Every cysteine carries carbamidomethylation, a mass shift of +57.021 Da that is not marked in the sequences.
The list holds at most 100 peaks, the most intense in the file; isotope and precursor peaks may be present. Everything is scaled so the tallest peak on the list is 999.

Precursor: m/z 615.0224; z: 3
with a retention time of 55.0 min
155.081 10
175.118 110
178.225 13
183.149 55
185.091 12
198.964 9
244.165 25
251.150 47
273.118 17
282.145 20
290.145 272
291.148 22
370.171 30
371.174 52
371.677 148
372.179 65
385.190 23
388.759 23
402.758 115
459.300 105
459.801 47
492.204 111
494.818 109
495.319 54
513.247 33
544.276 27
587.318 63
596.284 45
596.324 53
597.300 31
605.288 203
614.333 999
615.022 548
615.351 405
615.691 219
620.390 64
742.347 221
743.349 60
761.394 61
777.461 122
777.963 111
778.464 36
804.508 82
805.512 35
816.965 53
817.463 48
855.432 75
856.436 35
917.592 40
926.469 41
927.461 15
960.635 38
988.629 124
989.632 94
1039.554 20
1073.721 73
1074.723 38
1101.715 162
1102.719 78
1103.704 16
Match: PILRVPQLAIHLSDDR
Probability correct: 0.99
Monoisotopic mass: 1842.0476 Da; Precursor mass error: -1.2 ppm; Cleavages seen: 9 of 15; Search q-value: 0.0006; Protein: Probable M18 family aminopeptidase 2 (apeB, I7FLC6); Specificity: one end was not made by the enzyme; Residues the ladder does not order: P1-I2, L3-Q7, S13-D14
Labelled peaks: 175.12 y1, 183.15 a2, 251.15 int. IH, 273.12 y2-NH3, 290.15 y2, 291.15 y2 M+1, 371.68 y6++, 372.18 y6++ M+1, 402.76 b7++, 459.30 b8++, 459.80 b8++ M+1, 492.20 y4, 494.82 b9++, 495.32 b9++ M+1, 605.29 y5, 615.02 precursor+++, 615.35 precursor+++ M+1, 615.69 precursor+++ M+2, 742.35 y6, 743.35 y6 M+1, 777.46 b14++, 777.96 b14++ M+1, 778.46 b14++ M+2, 804.51 b7, 805.51 b7 M+1, 816.97 y14++, 817.46 y14++ M+1, 855.43 y7, 856.44 y7 M+1, 917.59 b8, 926.47 y8, 960.64 a9, 988.63 b9, 989.63 b9 M+1, 1039.55 y9, 1073.72 a10, 1074.72 a10 M+1, 1101.72 b10, 1102.72 b10 M+1

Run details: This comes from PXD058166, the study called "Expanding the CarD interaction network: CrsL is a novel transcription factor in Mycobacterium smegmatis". The origin of the sample is Mycolicibacterium smegmatis. Sample conditions: material: cells; genotype: ApeB-FLAG; treatment: anhydrotetracycline induction; dose: 10 ng/mL anhydrotetracycline; time: stationary phase (24 h); medium: Middlebrook 7H9 with 0.2% glycerol and 0.05% Tween 80; extract: anti-FLAG immunoprecipitation eluate. The proteins were cleaved with trypsin. Acquisition: HCD on Orbitrap Fusion Lumos.